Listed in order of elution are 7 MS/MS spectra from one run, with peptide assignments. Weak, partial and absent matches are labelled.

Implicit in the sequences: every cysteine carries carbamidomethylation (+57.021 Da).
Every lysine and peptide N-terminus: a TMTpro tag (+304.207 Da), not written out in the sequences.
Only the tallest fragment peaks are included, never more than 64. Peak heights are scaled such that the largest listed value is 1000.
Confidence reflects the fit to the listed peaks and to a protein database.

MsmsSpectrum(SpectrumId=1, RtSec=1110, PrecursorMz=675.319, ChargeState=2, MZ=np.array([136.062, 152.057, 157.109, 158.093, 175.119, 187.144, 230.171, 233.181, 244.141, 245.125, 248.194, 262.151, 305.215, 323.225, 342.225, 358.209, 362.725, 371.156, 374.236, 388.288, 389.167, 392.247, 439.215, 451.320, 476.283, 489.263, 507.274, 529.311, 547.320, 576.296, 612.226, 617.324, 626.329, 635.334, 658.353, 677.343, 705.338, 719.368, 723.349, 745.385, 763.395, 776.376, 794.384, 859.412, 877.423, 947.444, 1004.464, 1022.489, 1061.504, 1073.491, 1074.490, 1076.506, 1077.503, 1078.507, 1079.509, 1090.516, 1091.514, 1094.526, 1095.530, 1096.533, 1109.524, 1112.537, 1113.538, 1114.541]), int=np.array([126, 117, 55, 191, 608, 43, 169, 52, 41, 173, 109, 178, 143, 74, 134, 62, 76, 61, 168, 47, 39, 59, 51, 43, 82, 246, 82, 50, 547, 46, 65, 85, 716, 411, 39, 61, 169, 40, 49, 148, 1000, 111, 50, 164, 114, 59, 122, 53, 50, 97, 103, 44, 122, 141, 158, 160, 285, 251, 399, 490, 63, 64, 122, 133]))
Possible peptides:
* SDS[Phospho]EATISR (90%)
* S[Phospho]DSEATISR (5%)
Matched intensity: 39% | Bond coverage: 6 of 8 | Protein match: Centrosomal protein of 170 kDa (Cep170, Q6A065)
Fragment ions, taking the likeliest candidate: [(626.33, "prec-H3PO4++"), (175.12, "y1+"), (547.32, "y5+"), (489.26, "b2-H2O+"), (158.09, "y1-NH3+"), (262.15, "y2+"), (245.13, "y2-NH3+"), (705.34, "b4-H3PO4+"), (745.39, "y7-H3PO4+"), (305.22, "intact tag"), (877.42, "b6-H3PO4+"), (776.38, "b5-H3PO4+"), (476.28, "y4+"), (507.27, "b2+"), (358.21, "y3-NH3+"), (392.25, "b1+"), (157.11, "y1-H2O+"), (529.31, "y5-H2O+"), (576.30, "b3-H3PO4+"), (244.14, "y2-H2O+"), (658.35, "y6-H2O+")]

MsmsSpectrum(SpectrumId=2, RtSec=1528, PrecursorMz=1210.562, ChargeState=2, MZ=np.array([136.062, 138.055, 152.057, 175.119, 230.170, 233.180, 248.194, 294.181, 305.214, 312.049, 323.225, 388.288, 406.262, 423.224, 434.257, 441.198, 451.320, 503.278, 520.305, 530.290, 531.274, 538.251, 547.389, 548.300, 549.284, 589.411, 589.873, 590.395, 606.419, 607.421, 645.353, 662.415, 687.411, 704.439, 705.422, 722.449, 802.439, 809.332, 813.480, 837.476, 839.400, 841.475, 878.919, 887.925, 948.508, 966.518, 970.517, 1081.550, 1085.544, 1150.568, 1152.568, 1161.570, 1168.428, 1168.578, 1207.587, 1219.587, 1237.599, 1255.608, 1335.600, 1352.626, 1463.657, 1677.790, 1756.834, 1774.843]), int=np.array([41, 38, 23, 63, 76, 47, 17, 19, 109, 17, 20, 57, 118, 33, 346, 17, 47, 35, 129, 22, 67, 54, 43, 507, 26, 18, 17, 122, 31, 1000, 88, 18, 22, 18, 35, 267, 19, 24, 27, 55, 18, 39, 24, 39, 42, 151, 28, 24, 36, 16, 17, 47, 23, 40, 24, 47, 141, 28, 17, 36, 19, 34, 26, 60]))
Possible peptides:
* ENPPVEDS[Phospho]SDEDDKR (85%)
* ENPPVEDSS[Phospho]DEDDKR (15%)
Matched intensity: 82% | Bond coverage: 13 of 14 | Protein match: Dolichyl-diphosphooligosaccharide--protein glycosyltransferase subunit STT3B (Stt3b, Q3TDQ1)
Fragment ions, taking the likeliest candidate: [(607.42, "y2+"), (548.30, "b2+"), (434.26, "b1+"), (722.45, "y3+"), (966.52, "y5+"), (1237.60, "y8-H3PO4+"), (520.31, "a2+"), (590.40, "y2-NH3+"), (406.26, "a1+"), (305.21, "intact tag"), (645.35, "b3+"), (531.27, "b2-NH3+"), (175.12, "y1+"), (1774.84, "y13-H3PO4+"), (837.48, "y4+"), (538.25, "PPVED internal"), (1161.57, "prec-H3PO4++"), (948.51, "y5-H2O+"), (1168.58, "y7+"), (887.93, "y13-H3PO4++"), (841.48, "b5+"), (1352.63, "y9-H3PO4+"), (1085.54, "b7+"), (705.42, "y3-NH3+"), (1677.79, "y12-H3PO4+"), (423.22, "PPVE internal"), (970.52, "b6+"), (813.48, "a5+"), (1081.55, "y6+"), (530.29, "b2-H2O+"), (294.18, "PPV internal"), (589.41, "y2-H2O+"), (839.40, "y12-H3PO4++"), (704.44, "y3-H2O+"), (441.20, "PVED internal"), (1150.57, "y7-H2O+")]

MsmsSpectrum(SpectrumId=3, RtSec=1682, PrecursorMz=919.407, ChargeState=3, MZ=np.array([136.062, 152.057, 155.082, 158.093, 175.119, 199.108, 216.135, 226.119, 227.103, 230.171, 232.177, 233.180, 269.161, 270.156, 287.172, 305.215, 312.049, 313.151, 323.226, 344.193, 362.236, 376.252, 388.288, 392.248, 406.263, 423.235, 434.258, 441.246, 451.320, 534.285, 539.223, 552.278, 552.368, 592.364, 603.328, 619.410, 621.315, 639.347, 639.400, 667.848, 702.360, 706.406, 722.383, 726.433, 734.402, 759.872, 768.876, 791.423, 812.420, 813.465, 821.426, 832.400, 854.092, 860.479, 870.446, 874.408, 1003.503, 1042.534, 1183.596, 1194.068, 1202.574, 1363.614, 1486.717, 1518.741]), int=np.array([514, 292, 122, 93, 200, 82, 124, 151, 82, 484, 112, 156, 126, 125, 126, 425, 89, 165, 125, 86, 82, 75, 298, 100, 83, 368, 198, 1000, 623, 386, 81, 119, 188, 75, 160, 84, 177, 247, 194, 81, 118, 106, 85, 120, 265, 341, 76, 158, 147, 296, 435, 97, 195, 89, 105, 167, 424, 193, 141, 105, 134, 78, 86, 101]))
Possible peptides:
* SSLRETTGS[Phospho]ES[Phospho]DGGDSSSTK (55%)
* SSLRETT[Phospho]GSES[Phospho]DGGDSSSTK (20%)
* SSLRET[Phospho]TGSES[Phospho]DGGDSSSTK (15%)
Fragment ions, taking the likeliest candidate: [(451.32, "y1+"), (305.22, "intact tag"), (813.47, "y5+"), (639.40, "y3+"), (1042.53, "y8+"), (552.37, "y2+"), (603.33, "b9-H3PO4++"), (726.43, "y4+"), (392.25, "b1+"), (860.48, "b5-NH3+"), (667.85, "b10-H3PO4++"), (592.36, "b3+")]

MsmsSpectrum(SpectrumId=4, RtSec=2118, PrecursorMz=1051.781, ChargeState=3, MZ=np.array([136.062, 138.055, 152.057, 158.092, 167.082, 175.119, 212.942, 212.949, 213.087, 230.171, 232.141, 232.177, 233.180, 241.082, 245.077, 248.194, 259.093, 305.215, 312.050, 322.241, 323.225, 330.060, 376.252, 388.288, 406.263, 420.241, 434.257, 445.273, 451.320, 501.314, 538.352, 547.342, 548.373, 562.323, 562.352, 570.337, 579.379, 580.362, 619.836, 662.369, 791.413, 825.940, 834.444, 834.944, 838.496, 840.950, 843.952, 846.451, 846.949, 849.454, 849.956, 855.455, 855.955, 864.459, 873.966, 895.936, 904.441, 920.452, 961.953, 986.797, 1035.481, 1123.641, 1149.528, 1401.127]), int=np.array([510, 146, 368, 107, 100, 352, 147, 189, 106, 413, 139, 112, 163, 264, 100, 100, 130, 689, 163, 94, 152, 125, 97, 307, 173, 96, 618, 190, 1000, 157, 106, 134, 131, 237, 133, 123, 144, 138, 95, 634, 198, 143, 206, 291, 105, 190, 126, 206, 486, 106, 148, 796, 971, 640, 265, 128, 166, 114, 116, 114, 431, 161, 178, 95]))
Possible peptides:
* ELDEEDNSS[Phospho]S[Phospho]SEEDRESTAQK (20%)
* ELDEEDNSSS[Phospho]S[Phospho]EEDRESTAQK (20%)
* ELDEEDNSS[Phospho]SS[Phospho]EEDRESTAQK (15%)
* ELDEEDNS[Phospho]S[Phospho]SSEEDRESTAQK (15%)
* something else (30%)
Fragment ions, taking the likeliest candidate: [(451.32, "y1+"), (305.22, "intact tag"), (662.37, "b3+"), (434.26, "b1+"), (1035.48, "b6+"), (562.32, "y7++"), (791.41, "b4+"), (1149.53, "b7+"), (406.26, "a1+"), (1123.64, "y7+"), (579.38, "y2+"), (547.34, "b2+"), (562.35, "y2-NH3+"), (920.45, "b5+"), (838.50, "y5+"), (619.84, "y8++")]

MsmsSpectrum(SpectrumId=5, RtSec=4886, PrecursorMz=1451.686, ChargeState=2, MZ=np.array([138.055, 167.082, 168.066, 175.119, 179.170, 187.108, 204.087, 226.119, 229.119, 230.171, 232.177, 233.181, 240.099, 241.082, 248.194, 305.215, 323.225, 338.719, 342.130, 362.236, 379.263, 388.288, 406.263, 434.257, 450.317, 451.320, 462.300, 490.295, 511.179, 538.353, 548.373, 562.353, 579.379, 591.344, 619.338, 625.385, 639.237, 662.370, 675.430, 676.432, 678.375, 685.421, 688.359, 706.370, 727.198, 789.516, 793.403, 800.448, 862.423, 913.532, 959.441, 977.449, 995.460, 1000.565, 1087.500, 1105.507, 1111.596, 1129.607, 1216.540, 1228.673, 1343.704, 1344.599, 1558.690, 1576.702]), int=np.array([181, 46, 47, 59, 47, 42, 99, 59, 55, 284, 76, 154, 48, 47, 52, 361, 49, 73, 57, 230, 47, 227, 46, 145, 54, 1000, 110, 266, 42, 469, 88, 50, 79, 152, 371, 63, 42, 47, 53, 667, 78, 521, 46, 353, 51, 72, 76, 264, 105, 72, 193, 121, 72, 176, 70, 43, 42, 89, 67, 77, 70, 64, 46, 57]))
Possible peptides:
* GQESSS[Phospho]DQEQVDVESIDFSK (95%)
Matched intensity: 58% | Bond coverage: 14 of 19 | Protein match: Chromosome alignment-maintaining phosphoprotein 1 (Champ1, Q8K327)
Fragment ions: [(451.32, "y1+"), (685.42, "y3+"), (538.35, "y2+"), (619.34, "b3+"), (305.22, "intact tag"), (706.37, "b4+"), (490.30, "b2+"), (800.45, "y4+"), (362.24, "b1+"), (1000.57, "y6+"), (591.34, "a3+"), (977.45, "b7-H3PO4+"), (462.30, "a2+"), (862.42, "b6-H3PO4+"), (1129.61, "y7+"), (678.38, "a4+"), (1228.67, "y8+"), (793.40, "b5+"), (913.53, "y5+"), (1343.70, "y9+"), (1576.70, "b12-H3PO4+"), (229.12, "VE internal"), (688.36, "b4-H2O+"), (1105.51, "b8-H3PO4+"), (1111.60, "y7-H2O+")]

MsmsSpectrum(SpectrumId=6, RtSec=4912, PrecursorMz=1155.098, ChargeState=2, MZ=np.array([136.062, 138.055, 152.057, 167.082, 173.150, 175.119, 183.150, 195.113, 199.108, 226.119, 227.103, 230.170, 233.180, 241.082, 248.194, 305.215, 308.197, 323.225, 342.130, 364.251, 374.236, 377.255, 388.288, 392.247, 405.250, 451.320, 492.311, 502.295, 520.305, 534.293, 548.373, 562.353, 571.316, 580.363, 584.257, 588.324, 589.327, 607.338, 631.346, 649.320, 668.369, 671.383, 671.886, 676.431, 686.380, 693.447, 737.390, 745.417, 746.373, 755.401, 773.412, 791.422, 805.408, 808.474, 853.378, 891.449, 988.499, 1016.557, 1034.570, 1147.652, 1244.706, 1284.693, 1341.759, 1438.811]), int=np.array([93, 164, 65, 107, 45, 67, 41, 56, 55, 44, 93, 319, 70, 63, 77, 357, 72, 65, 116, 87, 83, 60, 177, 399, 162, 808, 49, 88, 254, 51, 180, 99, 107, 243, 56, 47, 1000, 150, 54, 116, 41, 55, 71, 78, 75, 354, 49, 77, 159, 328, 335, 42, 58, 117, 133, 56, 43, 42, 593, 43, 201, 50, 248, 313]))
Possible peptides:
* SQS[Phospho]PSPPPLPEDLEK (90%)
* SQSPS[Phospho]PPPLPEDLEK (5%)
Matched intensity: 69% | Bond coverage: 11 of 14 | Protein match: Apoptotic chromatin condensation inducer in the nucleus (Acin1, Q9JIX8)
Fragment ions, taking the likeliest candidate: [(589.33, "b3-H3PO4+"), (451.32, "y1+"), (1034.57, "y6+"), (392.25, "b1+"), (305.22, "intact tag"), (693.45, "y3+"), (773.41, "b5-H3PO4+"), (1438.81, "y10+"), (520.31, "b2+"), (1341.76, "y9+"), (580.36, "y2+"), (1244.71, "y8+"), (405.25, "PPPL internal"), (853.38, "b5-H2O+"), (808.47, "y4+"), (342.13, "PED internal"), (649.32, "PPLPED internal"), (562.35, "y2-H2O+"), (227.10, "PE internal"), (502.30, "b2-H2O+"), (364.25, "a1+"), (686.38, "b4-H3PO4+"), (308.20, "PPL internal"), (671.89, "y9++ isotope"), (195.11, "PP internal"), (584.26, "PEDLE internal"), (671.38, "y9++"), (199.11, "PE-CO internal"), (631.35, "PPPLPE internal"), (534.29, "PPLPE internal"), (492.31, "a2+"), (1147.65, "y7+"), (1016.56, "y6-H2O+")]

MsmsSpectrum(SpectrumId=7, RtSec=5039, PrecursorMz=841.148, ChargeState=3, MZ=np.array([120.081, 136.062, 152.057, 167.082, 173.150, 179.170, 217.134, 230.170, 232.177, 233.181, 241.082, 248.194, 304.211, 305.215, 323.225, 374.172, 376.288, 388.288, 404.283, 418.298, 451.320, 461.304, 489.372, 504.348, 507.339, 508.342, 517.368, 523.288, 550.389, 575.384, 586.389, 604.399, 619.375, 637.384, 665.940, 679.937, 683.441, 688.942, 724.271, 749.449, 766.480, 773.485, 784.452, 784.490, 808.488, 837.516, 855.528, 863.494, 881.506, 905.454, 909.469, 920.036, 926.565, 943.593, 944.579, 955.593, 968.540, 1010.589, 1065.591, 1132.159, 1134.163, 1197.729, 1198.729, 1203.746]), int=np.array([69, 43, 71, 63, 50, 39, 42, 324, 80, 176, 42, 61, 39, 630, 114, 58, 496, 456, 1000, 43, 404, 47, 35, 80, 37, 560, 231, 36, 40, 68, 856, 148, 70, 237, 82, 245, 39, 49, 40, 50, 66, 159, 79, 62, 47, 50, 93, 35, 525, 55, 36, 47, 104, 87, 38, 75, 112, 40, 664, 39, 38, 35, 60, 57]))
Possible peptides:
* VLSPT[Phospho]AAKPSPFEGK (70%)
* VLS[Phospho]PTAAKPSPFEGK (25%)
Protein match: Serine/threonine-protein phosphatase 1 regulatory subunit 10 (Ppp1r10, Q80W00)
Fragment ions, taking the likeliest candidate: [(404.28, "b1+"), (586.39, "b3-H2O+"), (1065.59, "y7+"), (305.22, "intact tag"), (508.34, "y2+"), (881.51, "y5+"), (376.29, "a1+"), (451.32, "y1+"), (679.94, "b8-H3PO4++"), (637.38, "y3+"), (517.37, "b2+"), (604.40, "b3+"), (968.54, "y6+"), (926.57, "b7-H3PO4+"), (855.53, "b6-H3PO4+"), (504.35, "AK internal"), (784.45, "y4+"), (619.38, "y3-H2O+"), (120.08, "immonium F"), (575.38, "AAK internal"), (784.49, "b5-H3PO4+"), (374.17, "PFE internal"), (749.45, "y8++"), (808.49, "prec-H3PO4+++"), (1010.59, "y14-H3PO4++"), (683.44, "b4-H2O+"), (489.37, "a2+"), (863.49, "y5-H2O+")]

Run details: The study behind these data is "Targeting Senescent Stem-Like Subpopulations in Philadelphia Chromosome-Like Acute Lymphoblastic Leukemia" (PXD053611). Species: Mus musculus. Cells were lysed, digested, desalted and labelled with TMT16, then pooled. The pool was separated by high-pH HPLC into 40 fractions concatenated to 20. Phosphopeptides were enriched with TiO2 and analysed on a Q Exactive HF. The sample: run type: fraction series; material: leukemia cells from xenograft; health: CRLF2-rearranged Ph-like B-cell acute lymphoblastic leukemia; treatment: ruxolitinib in vivo; extract: TiO2 phosphopeptide enrichment; mixed channels: ruxolitinib 0, 3, 7, 28, 56 days in two xenograft models; fraction: 5. The protease here was trypsin. Instrument used: Q Exactive HF. Fragmentation used: HCD.